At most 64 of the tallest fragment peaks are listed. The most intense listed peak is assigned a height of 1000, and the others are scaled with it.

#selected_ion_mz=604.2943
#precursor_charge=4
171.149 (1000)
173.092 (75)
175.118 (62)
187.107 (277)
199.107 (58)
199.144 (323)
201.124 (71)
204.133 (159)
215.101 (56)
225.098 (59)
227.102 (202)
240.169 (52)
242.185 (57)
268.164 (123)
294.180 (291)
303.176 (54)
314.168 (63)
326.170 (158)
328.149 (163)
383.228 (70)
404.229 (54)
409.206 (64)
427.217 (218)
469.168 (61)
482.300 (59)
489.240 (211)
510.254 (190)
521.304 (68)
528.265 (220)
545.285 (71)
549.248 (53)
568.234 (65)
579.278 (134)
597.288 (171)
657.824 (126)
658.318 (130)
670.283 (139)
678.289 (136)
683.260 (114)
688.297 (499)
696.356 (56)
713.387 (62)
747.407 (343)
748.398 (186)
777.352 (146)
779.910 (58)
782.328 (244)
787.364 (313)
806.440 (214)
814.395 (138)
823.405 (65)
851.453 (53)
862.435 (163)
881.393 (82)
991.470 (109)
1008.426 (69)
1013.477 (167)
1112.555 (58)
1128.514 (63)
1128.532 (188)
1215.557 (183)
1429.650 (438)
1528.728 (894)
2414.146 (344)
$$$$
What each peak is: 294.180 y2, 521.304 y4, 747.407 y6, 862.435 y7, 991.470 y8, 1128.532 y9, 1215.557 y10, 657.824 y11^2+, 1429.650 y12, 1528.728 y13, 510.254 y13^3+, 814.395 y14^2+, 199.107 b2, 328.149 b3, 427.217 b4, 528.265 b5, 688.297 b6, 787.364 b7, 404.229 y3-H2O, 409.206 b4-H2O, 670.283 b6-H2O, 2414.146 parent, 171.149 int VV-CO, 187.107 int VS, 199.144 int VV, 201.124 int VT, 215.101 int VD, 225.098 int SH, 227.102 int PE, 314.168 int VVD, 326.170 int PEV, 469.168 int SHED
Rank 1: TPEVTC[Carbamidomethyl]VVVDVSHEDPEVQFK (confidence 0.99)
Modified residues: carbamidomethylation on C6 | Intensity explained: 69% | Bond coverage: 16 of 20 | Source protein: Immunoglobulin heavy constant gamma 3 (IGHG3, P01860) | Residues: 186-206 | Observed mass: 2413.148 Da | Order taken from the database: T1-P2, P16-E17, V18-Q19, F20-K21

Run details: Sample species: Homo sapiens. Digestion protease: trypsin. MS/MS acquired on Q Exactive. Multiply charged fragments may be listed at their singly charged m/z, since the data were charge-deconvoluted.